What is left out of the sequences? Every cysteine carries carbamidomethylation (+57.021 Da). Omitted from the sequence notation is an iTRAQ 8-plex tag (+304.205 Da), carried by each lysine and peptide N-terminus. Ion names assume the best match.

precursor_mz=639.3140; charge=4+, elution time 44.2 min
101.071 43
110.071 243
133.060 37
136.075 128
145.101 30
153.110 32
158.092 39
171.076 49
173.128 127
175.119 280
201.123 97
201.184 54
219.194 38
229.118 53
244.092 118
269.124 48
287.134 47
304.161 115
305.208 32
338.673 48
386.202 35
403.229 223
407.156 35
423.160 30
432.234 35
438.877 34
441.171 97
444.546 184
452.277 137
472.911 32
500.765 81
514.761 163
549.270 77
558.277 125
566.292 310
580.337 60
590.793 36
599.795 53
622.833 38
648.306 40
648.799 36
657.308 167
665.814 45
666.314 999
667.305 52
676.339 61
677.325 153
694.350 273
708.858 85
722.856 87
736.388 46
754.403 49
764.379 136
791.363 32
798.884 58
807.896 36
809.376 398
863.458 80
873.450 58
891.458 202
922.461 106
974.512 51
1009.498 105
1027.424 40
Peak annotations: 175.119 -> y1; 304.161 -> y2; 403.229 -> y3; 566.292 -> y4; 694.350 -> y5; 809.376 -> y6; 922.461 -> y7; 1009.498 -> y8; 452.277 -> b1; 580.337 -> b2; 754.403 -> b4; 891.458 -> b5; 514.761 -> b6^2; 558.277 -> b7^2; 666.314 -> b9^2; 444.546 -> b9^3; 722.856 -> b10^2; 158.092 -> y1-NH3; 287.134 -> y2-NH3; 386.202 -> y3-NH3; 549.270 -> y4-NH3; 676.339 -> y5-H2O; 677.325 -> y5-NH3; 338.673 -> y5-H2O^2; 791.363 -> y6-H2O; 736.388 -> b4-H2O; 599.795 -> b8-H2O^2; 657.308 -> b9-H2O^2; 764.379 -> b11-H2O^2; 807.896 -> b12-H2O^2; 863.458 -> a5; 173.128 -> SL-CO internal; 201.123 -> SL internal; 229.118 -> DI internal; 244.092 -> DQ internal; 407.156 -> DQY internal; 441.171 -> HSTD internal; 101.071 -> imm. Q; 110.071 -> imm. H; 136.075 -> imm. Y; 305.208 -> whole tag
Shortlist:
1. FQSSHHSTDITSLDQYVER: almost certain, 99%
Calculated monoisotopic mass: 2553.2402 Da | Precursor mass error: -5.2 ppm | Cleavages seen: 16 of 18 | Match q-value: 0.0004 | Protein: Endoplasmin (Hsp90b1, Q66HD0)

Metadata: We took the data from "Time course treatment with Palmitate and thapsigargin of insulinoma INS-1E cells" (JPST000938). Source species: Rattus rattus. Conditions of this sample: material: INS-1E insulinoma cells; strain: INS-1E. Digest: trypsin. Fragmentation: HCD; instrument: LTQ Orbitrap Velos.